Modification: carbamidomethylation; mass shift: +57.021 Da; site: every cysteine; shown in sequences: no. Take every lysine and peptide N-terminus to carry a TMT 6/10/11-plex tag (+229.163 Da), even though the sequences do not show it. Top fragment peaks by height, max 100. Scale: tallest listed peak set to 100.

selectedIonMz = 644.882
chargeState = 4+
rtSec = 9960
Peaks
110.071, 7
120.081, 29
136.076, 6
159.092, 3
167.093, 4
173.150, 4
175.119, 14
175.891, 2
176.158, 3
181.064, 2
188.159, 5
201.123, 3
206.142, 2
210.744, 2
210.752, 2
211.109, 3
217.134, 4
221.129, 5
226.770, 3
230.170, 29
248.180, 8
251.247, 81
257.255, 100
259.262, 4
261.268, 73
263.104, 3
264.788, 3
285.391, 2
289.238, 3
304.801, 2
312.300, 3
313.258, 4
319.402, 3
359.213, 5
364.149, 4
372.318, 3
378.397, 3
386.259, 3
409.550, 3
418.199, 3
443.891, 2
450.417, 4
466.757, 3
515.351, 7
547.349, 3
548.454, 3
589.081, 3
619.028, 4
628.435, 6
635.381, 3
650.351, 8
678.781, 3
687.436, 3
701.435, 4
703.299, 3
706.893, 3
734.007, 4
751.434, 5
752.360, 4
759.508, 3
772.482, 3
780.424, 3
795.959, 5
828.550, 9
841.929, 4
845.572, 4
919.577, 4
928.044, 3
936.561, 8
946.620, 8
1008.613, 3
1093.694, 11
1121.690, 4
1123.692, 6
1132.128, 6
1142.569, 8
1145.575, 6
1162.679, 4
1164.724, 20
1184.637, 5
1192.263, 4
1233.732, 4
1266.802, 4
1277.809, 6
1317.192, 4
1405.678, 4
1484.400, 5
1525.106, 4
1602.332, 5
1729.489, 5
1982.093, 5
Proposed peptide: EKGYTFDIAFTSLLKR, very high, 99%
PTMs: only the fixed ones; Theoretical neutral mass: 2575.4982 Da; Matched intensity: 26%; Bond coverage: 8 of 15; Protein: phosphoglycerate mutase (2,3-diphosphoglycerate-dependent) (MGAL_10B040287, A0A8B6FA55); Protein positions: 47-62; Order not shown by the fragments: K2-Y4, T5-D7, S12-K15
Marked peaks:
m/z 175.119: y1+
m/z 845.572: y5+
m/z 946.620: y6+
m/z 1093.694: y7+
m/z 547.349: y7++
m/z 1164.724: y8+
m/z 1277.809: y9+
m/z 359.213: b1+
m/z 936.561: b4+
m/z 650.351: b7++
m/z 706.893: b8++
m/z 515.351: y2-NH3+
m/z 628.435: y3-NH3+
m/z 828.550: y5-NH3+
m/z 364.149: internal TFD
m/z 120.081: immonium F
m/z 136.076: immonium Y
m/z 230.170: cleaved tag

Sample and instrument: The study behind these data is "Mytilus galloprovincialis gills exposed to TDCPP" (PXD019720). The sample material stems from Mytilus galloprovincialis. Peptides were produced with trypsin as the protease. Instrument for these spectra: LTQ Orbitrap Elite.